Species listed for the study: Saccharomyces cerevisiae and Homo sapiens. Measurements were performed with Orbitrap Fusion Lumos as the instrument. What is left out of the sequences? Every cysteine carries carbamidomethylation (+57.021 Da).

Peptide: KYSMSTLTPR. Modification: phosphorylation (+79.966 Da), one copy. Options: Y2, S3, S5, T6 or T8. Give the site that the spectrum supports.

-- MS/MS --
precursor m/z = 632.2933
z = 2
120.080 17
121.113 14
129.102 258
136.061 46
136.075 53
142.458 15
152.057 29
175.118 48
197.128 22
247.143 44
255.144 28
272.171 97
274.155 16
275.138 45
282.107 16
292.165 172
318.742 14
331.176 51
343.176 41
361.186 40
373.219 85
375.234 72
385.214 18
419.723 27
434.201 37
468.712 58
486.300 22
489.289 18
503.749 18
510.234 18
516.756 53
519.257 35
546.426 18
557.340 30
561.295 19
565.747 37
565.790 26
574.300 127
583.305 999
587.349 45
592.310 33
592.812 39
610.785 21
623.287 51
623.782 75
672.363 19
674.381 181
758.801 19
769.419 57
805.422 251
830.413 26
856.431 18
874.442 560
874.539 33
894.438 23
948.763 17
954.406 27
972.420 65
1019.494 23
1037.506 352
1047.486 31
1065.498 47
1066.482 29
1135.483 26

The answer is S3, corresponding to KYS[Phospho]MSTLTPR. ion(s): b2 at 292.165 and y8 at 972.420 | fits: S3 | does not fit: Y2. Looking at y6 at 674.381 and y7 at 805.422, the match is with S3, not with S5. On the basis of y5 at 587.349, y6 at 674.381 and y7 at 805.422, the site that fits is S3, not T6.

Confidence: firm
Assigned peaks: Imm-Y = 136.08 | y1 = 175.12 | y2-NH3 = 255.14 | y2 = 272.17 | b2-H2O = 274.16 | b2-NH3 = 275.14 | b2 = 292.17 | b3-H3PO4 = 361.19 | y3 = 373.22 | y4 = 486.30 | y9-H3PO4²⁺ = 519.26 | precursor-H3PO4²⁺ = 583.31 | y5 = 587.35 | precursor-H2O²⁺ = 623.29 | precursor-NH3²⁺ = 623.78 | y6 = 674.38 | y7 = 805.42 | y8-H3PO4 = 874.44 | b8-H3PO4 = 894.44 | y8-H2O = 954.41 | y8 = 972.42 | y9-H3PO4 = 1037.51 | y9 = 1135.48